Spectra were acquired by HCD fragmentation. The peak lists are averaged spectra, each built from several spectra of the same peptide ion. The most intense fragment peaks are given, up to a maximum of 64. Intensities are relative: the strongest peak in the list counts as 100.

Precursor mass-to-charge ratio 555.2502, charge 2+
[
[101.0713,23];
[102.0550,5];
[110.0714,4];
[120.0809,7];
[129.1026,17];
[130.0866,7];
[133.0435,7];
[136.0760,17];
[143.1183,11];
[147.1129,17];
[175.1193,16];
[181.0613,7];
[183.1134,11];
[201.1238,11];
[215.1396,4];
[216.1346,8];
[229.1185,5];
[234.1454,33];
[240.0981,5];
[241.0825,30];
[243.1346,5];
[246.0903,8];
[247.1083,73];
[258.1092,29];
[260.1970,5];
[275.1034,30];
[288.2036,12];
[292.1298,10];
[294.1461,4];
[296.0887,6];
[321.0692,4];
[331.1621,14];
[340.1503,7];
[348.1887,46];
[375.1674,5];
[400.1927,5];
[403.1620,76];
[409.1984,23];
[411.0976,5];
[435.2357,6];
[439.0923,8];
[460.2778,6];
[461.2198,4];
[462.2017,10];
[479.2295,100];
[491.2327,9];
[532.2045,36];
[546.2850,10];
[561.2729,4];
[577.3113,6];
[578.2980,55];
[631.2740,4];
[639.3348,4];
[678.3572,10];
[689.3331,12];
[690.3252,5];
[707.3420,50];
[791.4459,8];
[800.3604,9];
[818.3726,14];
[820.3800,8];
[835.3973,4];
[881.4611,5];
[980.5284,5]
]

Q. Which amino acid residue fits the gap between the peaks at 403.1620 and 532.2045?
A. Observed 129.0425, residue mass 129.0426, matched to glutamate (E).

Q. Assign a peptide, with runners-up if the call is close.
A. E(pyro)YQEVMNSK
Confidence in the match: 0.99

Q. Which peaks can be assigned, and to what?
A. 479.2295 -> y4 | 403.1620 -> b3 | 247.1083 -> a2 | 578.2980 -> y5 | 707.3420 -> y6 | 348.1887 -> y3 | 532.2045 -> b4 | 234.1454 -> y2 | 275.1034 -> b2 | 258.1092 -> QE internal | 409.1984 -> y7-H2O^2 | 101.0713 -> immonium Q | 136.0760 -> immonium Y | 129.1026 -> y1-H2O | 147.1129 -> y1 | 331.1621 -> y3-NH3 | 818.3726 -> y7-NH3 | 689.3331 -> y6-H2O | 201.1238 -> EV-CO internal | 292.1298 -> YQ internal | 462.2017 -> y4-NH3 | 246.0903 -> MN internal | 216.1346 -> y2-H2O | 130.0866 -> y1-NH3 | 229.1185 -> EV internal | 690.3252 -> y6-H2O M+1 | 375.1674 -> a3 | 102.0550 -> immonium E | 240.0981 -> QE-H2O internal | 461.2198 -> y4-H2O | 835.3973 -> y7 | 631.2740 -> b5 | 561.2729 -> y5-NH3

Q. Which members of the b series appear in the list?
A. b2, b3, b4 and b5.